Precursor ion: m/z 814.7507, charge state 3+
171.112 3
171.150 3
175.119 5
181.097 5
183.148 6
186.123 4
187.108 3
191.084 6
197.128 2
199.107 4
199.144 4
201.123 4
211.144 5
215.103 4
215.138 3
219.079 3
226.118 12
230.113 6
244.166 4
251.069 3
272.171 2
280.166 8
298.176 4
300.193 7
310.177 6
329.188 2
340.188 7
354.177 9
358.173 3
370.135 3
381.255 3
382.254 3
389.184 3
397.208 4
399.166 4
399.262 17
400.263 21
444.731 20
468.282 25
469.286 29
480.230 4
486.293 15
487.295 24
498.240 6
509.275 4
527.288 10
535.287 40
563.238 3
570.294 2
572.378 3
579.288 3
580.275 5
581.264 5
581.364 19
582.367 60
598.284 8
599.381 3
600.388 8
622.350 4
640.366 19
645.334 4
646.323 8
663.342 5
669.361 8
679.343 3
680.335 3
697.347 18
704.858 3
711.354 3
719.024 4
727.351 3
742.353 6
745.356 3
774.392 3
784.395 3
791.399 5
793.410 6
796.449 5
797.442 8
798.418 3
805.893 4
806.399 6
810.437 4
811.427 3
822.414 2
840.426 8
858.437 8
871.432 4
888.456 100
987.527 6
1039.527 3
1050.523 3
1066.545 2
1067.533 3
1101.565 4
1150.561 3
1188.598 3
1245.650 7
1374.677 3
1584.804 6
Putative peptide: SMPTVTQIPLEGSNVPQQPQYK
Probability correct: 0.99
Modifications: none | Molecular formula: C107H172N28O35S | Calculated mass: 2441.2261 Da | Error: +1.7 ppm | Share of listed intensity explained: 41% | Protein match: DNA-directed RNA polymerase III subunit RPC2 (POLR3B, Q9NW08) | Position in protein: 831-852 | Taxon: Homo sapiens | Measured neutral mass: 2441.230 Da | Stretches of unproven order: S1-M2, P3-Q7, P9-L10, E11-G12, P19-Q20, Y21-K22
Annotation: 888.456 (y7); 535.287 (y4); 444.731 (y7^2+); 640.366 (internal-PTVTQI); 354.177 (internal-PQQ); 840.426 (b8-H2O); 598.284 (internal-PLEGSN); 646.323 (y5-NH3); 280.166 (internal-PTV-H2O); 858.437 (b8); 340.188 (internal-PLE); 1584.804 (y14); 987.527 (y8); 191.084 (a2); 498.240 (b5-H2O); 742.353 (internal-PQQPQY); 310.177 (y2); 791.399 (y6); 663.342 (y5); 1101.565 (y9); 871.432 (y7-NH3); 399.166 (b4-H2O); 397.208 (internal-PLEG); 298.176 (internal-PTV); 389.184 (internal-PQY); 1188.598 (y10); 1374.677 (y12); 784.395 (y14-NH3^2+); 727.351 (b7-H2O); 579.288 (internal-PQQPQ); 219.079 (b2); 745.356 (b7); 358.173 (internal-GSNV)

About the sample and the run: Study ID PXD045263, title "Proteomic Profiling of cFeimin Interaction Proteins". The biological material was derived from Homo sapiens. Adenoviral overexpression of Flag-cFeimin in HSkMC, 48 h differentiation, anti-DYKDDDK agarose pull-down, Coomassie SDS-PAGE, gel regions 50-75 kDa and 75-150 kDa excised for in-gel digestion and LC-MS/MS on Orbitrap Fusion. Recorded for this sample: strain: HSkMC; material: skeletal muscle cells; genotype: overexpression of Flag-tagged cFeimin; treatment: adenoviral infection; bait Flag-cFeimin; time: 48 h differentiation; extract: anti-Flag (DYKDDDK) agarose pull-down; fraction: gel region 75-150 kDa. Proteolysis was carried out with trypsin. Mass spectrometer: Orbitrap Fusion. Fragmentation method: HCD.